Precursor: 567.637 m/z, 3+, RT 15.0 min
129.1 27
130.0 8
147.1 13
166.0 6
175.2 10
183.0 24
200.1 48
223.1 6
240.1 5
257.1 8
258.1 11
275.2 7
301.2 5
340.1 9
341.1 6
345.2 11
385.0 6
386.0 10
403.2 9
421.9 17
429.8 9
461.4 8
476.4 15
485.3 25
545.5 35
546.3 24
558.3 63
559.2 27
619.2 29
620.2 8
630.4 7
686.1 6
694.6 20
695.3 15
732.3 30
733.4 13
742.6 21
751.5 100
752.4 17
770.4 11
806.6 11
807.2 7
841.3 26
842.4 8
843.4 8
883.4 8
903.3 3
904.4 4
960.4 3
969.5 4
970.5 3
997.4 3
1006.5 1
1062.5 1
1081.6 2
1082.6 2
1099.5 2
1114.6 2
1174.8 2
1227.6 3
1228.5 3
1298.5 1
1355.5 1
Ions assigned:
  147.1 y1 +K
  275.2 y2 +Q
  403.2 y3 +Q
  619.2 y5 +SE
  732.3 y6 +L
  630.4 y10++
  694.6 y11++ +E
  751.5 y12++ +L
  200.1 b2 +AQ
  841.3 b7
  969.5 b8 +Q
  485.3 b8++
  129.1 y1-H2O
  257.1 y2-H2O
  258.1 y2-NH3
  843.4 y7-NH3
  806.6 y13-H2O++
  183.0 b2-NH3
  476.4 b8-H2O++ or b12+++
  620.2 y5 isotope
  733.4 y6 isotope
  970.5 b8 isotope
Suggested sequence: AQLERDKQLSEQQK
Reliability: firm
Mods: none; Molecular formula: C70H121N23O26; Calculated monoisotopic mass: 1699.8853 Da; Neutral mass: 1699.889 Da; Order not fixed by the main ion series: A1-Q2, R5-K7, S10-E11

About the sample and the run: For digestion, trypsin was used. Acquisition: HCD on Orbitrap Fusion. Fragments were measured at unit resolution, so match them within 0.5 m/z.